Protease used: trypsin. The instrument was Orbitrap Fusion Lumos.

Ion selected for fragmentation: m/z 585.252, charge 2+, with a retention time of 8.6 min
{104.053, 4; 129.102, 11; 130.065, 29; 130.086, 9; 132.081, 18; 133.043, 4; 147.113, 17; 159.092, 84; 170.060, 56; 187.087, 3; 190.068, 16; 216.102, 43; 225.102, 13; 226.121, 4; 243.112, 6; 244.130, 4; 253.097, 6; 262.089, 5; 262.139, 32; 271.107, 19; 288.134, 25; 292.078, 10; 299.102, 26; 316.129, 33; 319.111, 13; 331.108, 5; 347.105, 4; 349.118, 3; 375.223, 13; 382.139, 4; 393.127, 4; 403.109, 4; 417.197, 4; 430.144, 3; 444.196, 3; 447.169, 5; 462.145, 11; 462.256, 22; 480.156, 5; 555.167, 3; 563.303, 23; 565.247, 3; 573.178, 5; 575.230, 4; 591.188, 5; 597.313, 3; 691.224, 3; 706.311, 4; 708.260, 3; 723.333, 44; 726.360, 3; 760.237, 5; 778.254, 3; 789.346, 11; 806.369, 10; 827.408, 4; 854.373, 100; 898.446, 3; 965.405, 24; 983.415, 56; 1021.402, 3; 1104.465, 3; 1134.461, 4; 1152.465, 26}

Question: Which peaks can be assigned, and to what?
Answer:
y7: 854.373
Imm-W: 159.092
y8: 983.415
y6: 723.333
b2: 316.129
y2: 262.139
a2: 288.134
y8-H2O: 965.405
y5: 563.303
y4: 462.256
y1: 147.113
y3: 375.223
y1-H2O: 129.102
int. MC(+57.02): 292.078
y1-NH3: 130.086
int. C(+57.02)TS-H2O: 331.108
b3: 447.169
int. MC(+57.02)TS: 480.156
Imm-C(cam): 133.043
int. TSID: 417.197
Imm-M: 104.053
y6-NH3: 706.311
int. MC(+57.02)T: 393.127
y2-H2O: 244.130
int. C(+57.02)TS: 349.118

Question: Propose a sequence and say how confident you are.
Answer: WEMC(+57.02)TSIDK (confidence 0.99)

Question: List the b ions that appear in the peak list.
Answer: b2 and b3.

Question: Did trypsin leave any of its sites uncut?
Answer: Missed cleavages: none.

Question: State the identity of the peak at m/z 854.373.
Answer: That peak, m/z 854.373, is y7: the last 7 residues (MCTSIDK), charge 1+.

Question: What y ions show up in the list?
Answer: y1, y2, y3, y4, y5, y6, y7 and y8.